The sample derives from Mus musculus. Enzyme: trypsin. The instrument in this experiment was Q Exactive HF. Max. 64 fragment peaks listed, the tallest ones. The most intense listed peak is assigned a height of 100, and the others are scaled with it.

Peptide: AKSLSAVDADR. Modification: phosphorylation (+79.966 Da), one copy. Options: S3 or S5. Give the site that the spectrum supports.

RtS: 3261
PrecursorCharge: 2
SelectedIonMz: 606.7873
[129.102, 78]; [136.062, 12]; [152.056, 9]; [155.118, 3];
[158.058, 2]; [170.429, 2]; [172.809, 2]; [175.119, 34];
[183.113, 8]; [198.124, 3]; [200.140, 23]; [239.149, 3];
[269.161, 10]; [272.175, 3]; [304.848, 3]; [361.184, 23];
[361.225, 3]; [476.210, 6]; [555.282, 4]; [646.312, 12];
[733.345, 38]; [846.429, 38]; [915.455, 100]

S3 accounts for y7 at 733.345 and y8 at 846.429, which S5 cannot do. The modification lies on S3, hence AKS(+79.97)LSAVDADR.

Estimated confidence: 0.99
Explained peaks: y1 (175.12), b2-NH3 (183.11), b2 (200.14), b3-H3PO4 (269.16), y3 (361.18), y4 (476.21), y6 (646.31), y7 (733.35), y8 (846.43), y9-H3PO4 (915.46)